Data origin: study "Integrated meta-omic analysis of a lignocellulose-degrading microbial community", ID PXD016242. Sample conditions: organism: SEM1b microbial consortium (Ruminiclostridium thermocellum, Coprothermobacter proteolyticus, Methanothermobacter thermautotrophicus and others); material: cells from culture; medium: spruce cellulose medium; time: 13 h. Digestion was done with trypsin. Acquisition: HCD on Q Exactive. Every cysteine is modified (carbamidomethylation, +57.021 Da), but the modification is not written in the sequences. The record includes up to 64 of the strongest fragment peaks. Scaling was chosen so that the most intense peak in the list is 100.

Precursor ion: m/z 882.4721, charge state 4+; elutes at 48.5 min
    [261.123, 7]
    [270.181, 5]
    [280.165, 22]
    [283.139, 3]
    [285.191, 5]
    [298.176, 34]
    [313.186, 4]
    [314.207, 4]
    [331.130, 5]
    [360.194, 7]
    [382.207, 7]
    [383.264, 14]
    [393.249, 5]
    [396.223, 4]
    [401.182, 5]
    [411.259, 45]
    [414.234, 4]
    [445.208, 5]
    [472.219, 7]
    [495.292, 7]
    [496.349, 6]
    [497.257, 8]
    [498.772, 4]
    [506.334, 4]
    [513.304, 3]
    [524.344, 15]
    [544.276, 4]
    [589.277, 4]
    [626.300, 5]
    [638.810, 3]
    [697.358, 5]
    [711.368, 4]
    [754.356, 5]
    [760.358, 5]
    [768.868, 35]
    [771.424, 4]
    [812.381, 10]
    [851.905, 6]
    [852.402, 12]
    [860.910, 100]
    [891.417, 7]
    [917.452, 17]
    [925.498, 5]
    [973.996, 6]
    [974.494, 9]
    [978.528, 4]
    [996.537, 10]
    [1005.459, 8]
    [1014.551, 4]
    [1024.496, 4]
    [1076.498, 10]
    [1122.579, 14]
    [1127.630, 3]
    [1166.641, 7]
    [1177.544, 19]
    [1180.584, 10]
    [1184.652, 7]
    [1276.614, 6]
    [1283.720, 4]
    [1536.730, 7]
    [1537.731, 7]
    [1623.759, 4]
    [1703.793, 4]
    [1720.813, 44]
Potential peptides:
- AGAITVSELTALGVPSILIPSPYVTANHQEHNAR - high
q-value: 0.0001 | Protein match: UDP-N-acetylglucosamine--N-acetylmuramyl-(pentapeptide) pyrophosphoryl-undecaprenol N-acetylglucosamine transferase (murG, A3DE27) | Residues: 268-301 | Observed mass: 3525.859 Da
Annotated peaks: 261.123 internal-PY, 270.181 internal-LGV, 280.165 internal-PSI-H2O, 285.191 a4, 298.176 internal-PSI, 313.186 b4, 314.207 internal-ITV, 360.194 internal-PYV, 396.223 b5-H2O, 411.259 internal-PSIL, 414.234 b5, 445.208 internal-PSPY, 495.292 b6-H2O, 497.257 y4, 513.304 b6, 524.344 internal-PSILI, 544.276 internal-PSPYV, 589.277 y10^2, 626.300 y5, 638.810 y11^2, 711.368 b8-H2O, 754.356 y6, 760.358 y13-NH3^2, 768.868 y13^2, 812.381 y14^2, 851.905 y15-H2O^2, 852.402 y15-NH3^2, 860.910 y15^2, 891.417 y7, 917.452 y16^2, 925.498 b10-H2O, 973.996 y17^2, 974.494 y17^2 13C, 996.537 b11-H2O, 1005.459 y8, 1014.551 b11, 1076.498 y9, 1122.579 y20^2, 1127.630 b12, 1166.641 b13-H2O, 1177.544 y10, 1184.652 b13, 1276.614 y11, 1283.720 b14, 1536.730 y13, 1537.731 y13 13C, 1623.759 y14, 1703.793 y15-NH3, 1720.813 y15